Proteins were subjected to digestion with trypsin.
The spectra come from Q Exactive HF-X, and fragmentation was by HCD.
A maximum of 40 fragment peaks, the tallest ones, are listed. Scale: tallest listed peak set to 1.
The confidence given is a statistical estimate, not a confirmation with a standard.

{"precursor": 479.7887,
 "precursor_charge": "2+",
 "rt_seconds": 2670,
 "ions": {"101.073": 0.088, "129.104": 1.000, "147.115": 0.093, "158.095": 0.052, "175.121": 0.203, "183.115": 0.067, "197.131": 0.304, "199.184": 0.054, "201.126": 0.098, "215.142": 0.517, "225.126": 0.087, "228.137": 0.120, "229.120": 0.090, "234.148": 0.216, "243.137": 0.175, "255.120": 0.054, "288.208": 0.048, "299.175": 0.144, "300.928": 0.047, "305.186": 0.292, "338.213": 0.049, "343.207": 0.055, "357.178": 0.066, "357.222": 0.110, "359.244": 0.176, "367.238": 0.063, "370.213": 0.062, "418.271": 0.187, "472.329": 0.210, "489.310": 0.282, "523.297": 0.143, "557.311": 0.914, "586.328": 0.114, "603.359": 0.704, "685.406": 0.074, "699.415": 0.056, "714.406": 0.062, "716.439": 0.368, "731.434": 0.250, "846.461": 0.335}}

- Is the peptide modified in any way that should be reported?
  No, none to report.

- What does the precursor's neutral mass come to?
  (m/z − 1.00728) × 2 = 957.563 Da.

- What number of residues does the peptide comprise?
  It contains 9 residues.

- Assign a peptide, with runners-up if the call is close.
  ELLNALASK
Assignment confidence: 99%
Other candidates: -

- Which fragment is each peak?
  129.104	y1-H2O
147.115	y1
201.126	y4-NH3²⁺
215.142	a2
225.126	b2-H2O
234.148	y2
243.137	b2
299.175	LNA internal
305.186	y3
338.213	b3-H2O
370.213	NALA internal
418.271	y4
489.310	y5
523.297	b5-H2O
586.328	y6-NH3
603.359	y6
699.415	y7-NH3
716.439	y7
Apparently also in the isolation window: IDQMIALR, 2+, precursor 480.28. Ions: y1 175.121, b2 229.120, y2 288.208, y3 359.244, y4 472.329, y6 731.434, y7 846.461